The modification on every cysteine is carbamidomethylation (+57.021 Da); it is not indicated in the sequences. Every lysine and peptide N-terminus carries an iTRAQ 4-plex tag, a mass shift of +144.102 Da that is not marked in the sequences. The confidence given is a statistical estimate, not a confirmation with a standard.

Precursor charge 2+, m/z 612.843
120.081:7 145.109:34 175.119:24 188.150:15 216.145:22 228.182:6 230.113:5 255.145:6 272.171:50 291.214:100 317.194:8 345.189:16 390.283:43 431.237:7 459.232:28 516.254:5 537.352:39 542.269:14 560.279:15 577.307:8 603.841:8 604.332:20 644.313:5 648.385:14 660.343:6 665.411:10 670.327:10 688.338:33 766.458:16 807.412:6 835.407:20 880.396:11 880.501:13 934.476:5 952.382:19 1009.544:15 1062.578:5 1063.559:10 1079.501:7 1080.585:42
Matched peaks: y1 at 291.214 | y2 at 390.283 | y3 at 537.352 | y4 at 665.411 | y5 at 766.458 | y6 at 880.501 | y7 at 1009.544 | b1 at 216.145 | b2 at 345.189 | b3 at 459.232 | b4 at 560.279 | b5 at 688.338 | b6 at 835.407 | b7 at 934.476 | y4-NH3 at 648.385 | b4-H2O at 542.269 | b5-H2O at 670.327 | a1 at 188.150 | a2 at 317.194 | a3 at 431.237 | a5 at 660.343 | a6 at 807.412 | prec-H2O²⁺ at 603.841 | prec-NH3²⁺ at 604.332 | internal TQ at 230.113 | imm F at 120.081 | cleaved tag at 145.109
ID: AENTQFVK
Posterior probability: 99%
Modifications: only the fixed ones
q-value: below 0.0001
Species: Mus musculus

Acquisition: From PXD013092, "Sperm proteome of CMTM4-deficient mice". Sample from Mus musculus. Recorded for this sample: material: sperm; itraq mix: Cmtm4 knockout and wild type. Enzymatic digestion was performed using trypsin. These spectra were measured on Q Exactive.